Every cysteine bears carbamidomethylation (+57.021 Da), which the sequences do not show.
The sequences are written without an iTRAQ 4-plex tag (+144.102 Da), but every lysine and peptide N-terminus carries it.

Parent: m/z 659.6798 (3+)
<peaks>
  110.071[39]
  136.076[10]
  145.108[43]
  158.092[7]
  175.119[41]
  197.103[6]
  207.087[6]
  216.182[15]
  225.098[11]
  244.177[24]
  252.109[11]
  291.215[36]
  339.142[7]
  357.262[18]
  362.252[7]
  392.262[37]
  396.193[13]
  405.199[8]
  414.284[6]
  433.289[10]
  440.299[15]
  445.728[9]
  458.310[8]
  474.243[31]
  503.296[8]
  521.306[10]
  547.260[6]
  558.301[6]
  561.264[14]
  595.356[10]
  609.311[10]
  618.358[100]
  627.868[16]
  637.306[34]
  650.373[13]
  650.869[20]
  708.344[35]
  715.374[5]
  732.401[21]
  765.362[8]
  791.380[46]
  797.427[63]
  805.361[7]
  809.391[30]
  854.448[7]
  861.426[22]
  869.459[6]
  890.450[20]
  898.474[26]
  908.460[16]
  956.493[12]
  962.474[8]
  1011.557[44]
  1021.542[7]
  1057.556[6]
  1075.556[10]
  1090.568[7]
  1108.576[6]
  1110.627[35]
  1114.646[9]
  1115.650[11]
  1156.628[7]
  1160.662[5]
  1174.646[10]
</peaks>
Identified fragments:
imm(H) 110.071
imm(Y) 136.076
cleaved tag 145.108
int(SH-CO) 197.103
int(SH-H2O) 207.087
int(SH) 225.098
int(HN) 252.109
y1 291.215
int(SHN) 339.142
y2 392.262
b4 474.243
y3-H2O 503.296
y3 521.306
a5 609.311
y4 618.358
b5 637.306
b6 708.344
y5-NH3 715.374
y5 732.401
b7-H2O 791.380
b7 809.391
y6 869.459
b8-H2O 890.450
b8 908.460
y7 956.493
b9 1021.542
b10-H2O 1090.568
b10 1108.576
Interpretation: ASGNYATVISHNPETK [99%]
Monoisotopic mass: 1976.0207 Da
Matched intensity: 53%
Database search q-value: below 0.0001
Neutral mass: 1976.018 Da

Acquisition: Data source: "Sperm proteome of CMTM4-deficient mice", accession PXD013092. The sample was obtained from Mus musculus. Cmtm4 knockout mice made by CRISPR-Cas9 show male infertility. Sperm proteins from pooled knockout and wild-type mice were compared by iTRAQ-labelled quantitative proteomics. Sample details: material: sperm; itraq mix: Cmtm4 knockout and wild type. Protein digestion was performed with trypsin. MS instrument: Q Exactive.